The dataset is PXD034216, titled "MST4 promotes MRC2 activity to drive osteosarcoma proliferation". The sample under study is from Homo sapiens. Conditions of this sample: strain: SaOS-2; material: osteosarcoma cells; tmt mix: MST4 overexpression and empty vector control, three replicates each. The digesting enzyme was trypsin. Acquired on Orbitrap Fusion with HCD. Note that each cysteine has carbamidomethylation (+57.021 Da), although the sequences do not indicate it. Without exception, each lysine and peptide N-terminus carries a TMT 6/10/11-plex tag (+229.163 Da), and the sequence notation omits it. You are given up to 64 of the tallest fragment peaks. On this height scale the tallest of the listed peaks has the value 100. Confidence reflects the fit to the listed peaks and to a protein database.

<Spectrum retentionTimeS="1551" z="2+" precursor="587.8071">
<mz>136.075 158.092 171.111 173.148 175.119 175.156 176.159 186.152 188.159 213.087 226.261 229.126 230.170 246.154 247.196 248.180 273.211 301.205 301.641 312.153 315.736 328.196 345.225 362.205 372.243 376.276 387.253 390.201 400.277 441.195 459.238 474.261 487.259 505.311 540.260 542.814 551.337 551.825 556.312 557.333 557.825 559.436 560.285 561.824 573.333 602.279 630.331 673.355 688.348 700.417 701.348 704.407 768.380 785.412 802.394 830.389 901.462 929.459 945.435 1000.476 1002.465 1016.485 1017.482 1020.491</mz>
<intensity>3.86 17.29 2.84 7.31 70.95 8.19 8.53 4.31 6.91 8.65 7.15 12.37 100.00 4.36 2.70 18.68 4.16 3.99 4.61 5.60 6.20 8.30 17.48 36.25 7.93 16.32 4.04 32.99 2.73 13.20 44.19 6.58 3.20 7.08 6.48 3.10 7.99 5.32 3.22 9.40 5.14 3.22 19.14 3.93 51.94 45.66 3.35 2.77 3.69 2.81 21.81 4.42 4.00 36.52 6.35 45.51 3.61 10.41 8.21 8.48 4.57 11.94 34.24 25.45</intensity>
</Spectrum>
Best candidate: CPDVEVAR
Assignment confidence: confident
Formula: C46[13C]4H84N13[15N]O16S; Precursor error: -1.6 ppm; Backbone bonds with an ion: 6 of 7; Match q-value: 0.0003; Protein match: Hyaluronidase-2 (HYAL2, Q12891); Location: 227-234
Peak annotations: y1-NH3 158.092 | int. VA 171.111 | y1 175.119 | int. PD 213.087 | y2-NH3 229.126 | intact tag 230.170 | y2 246.154 | int. PDV 312.153 | y3-NH3 328.196 | y3 345.225 | a1 362.205 | b1 390.201 | int. PDVE 441.195 | y4 474.261 | y5-NH3 556.312 | y5 573.333 | b3 602.279 | a4 673.355 | b4 701.348 | y7-NH3 768.380 | y7 785.412 | a5 802.394 | b5 830.389 | a6 901.462 | b6 929.459